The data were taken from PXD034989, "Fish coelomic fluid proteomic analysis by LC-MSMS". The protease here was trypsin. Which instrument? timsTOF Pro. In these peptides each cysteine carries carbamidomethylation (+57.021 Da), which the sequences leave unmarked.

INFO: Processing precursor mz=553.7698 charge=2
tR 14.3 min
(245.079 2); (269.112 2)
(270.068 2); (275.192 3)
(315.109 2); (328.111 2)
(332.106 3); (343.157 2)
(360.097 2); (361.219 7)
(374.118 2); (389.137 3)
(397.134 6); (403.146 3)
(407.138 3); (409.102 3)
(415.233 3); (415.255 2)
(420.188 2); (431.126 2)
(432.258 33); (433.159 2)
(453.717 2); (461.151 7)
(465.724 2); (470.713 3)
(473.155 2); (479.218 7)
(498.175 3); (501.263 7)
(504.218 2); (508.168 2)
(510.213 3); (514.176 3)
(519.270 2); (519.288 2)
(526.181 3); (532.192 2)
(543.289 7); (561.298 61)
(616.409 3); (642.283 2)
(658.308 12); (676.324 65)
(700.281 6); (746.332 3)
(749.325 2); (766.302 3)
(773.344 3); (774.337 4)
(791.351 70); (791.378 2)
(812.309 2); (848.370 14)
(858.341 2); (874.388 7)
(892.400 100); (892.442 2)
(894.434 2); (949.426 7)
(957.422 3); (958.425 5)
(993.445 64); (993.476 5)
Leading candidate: ITTDDEASVR
Estimated confidence: high, 99%
Modifications: none
Theoretical neutral mass: 1105.5251 Da
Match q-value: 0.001
Observed mass: 1105.525 Da
Order not shown by the fragments: S8-R10
Peak annotations: 892.400 is y8 | 791.351 is y7 | 676.324 is y6 | 993.445 is y9 | 561.298 is y5 | 432.258 is y4 | 543.289 is y5-H2O | 874.388 is y8-H2O | 461.151 is internal TDDE | 361.219 is y3 | 403.146 is internal DEAS | 773.344 is y7-H2O | 415.233 is y4-NH3 | 332.106 is internal TDD | 245.079 is internal DE | 433.159 is internal TTDD